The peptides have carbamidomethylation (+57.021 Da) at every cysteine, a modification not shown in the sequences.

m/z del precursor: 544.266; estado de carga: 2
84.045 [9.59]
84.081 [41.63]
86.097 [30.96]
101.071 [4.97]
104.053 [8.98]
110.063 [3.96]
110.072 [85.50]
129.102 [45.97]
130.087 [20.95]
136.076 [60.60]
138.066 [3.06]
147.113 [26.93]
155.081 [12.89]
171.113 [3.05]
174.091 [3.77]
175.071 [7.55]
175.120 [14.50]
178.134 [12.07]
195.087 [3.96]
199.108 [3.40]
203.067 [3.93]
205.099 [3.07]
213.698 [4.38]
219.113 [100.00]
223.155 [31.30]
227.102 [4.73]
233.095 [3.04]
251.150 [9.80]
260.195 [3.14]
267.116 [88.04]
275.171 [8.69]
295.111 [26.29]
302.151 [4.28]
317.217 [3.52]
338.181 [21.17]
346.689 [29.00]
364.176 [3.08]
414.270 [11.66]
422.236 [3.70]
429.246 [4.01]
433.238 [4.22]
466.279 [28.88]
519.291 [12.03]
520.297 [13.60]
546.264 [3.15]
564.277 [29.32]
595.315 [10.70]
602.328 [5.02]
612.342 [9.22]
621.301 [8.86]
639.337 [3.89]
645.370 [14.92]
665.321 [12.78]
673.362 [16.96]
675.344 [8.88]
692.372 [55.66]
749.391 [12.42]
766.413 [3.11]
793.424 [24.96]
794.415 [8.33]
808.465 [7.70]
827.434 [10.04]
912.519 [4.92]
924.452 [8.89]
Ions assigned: {"84.045": "immonium E-H2O", "84.081": "immonium K-NH3", "104.053": "immonium M", "129.102": "y1-H2O", "130.087": "y1-NH3", "136.076": "immonium Y", "147.113": "y1", "267.116": "a2", "295.111": "b2", "338.181": "y5-NH3^2", "346.689": "y5^2", "466.279": "y3", "546.264": "PEYR internal", "595.315": "y4", "675.344": "y5-NH3", "692.372": "y5", "793.424": "y6", "924.452": "y7"}
Proposed peptides: {"YMTPEYRK": 0.99}
Modified residues: none | Matched intensity: 48% | Bond coverage: 6 of 7 | Measured neutral mass: 1086.517 Da | Order not shown by the fragments: Y6-R7

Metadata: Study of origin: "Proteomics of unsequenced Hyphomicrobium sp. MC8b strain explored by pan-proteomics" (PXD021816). The sample comes from Hyphomicrobium sp. MC8b. Conditions of this sample: strain: MC8b; material: cells; medium: mineral minimal medium; time: exponential phase; genome: PRJEB40967. enzyme=trypsin. The instrument used was Q Exactive HF.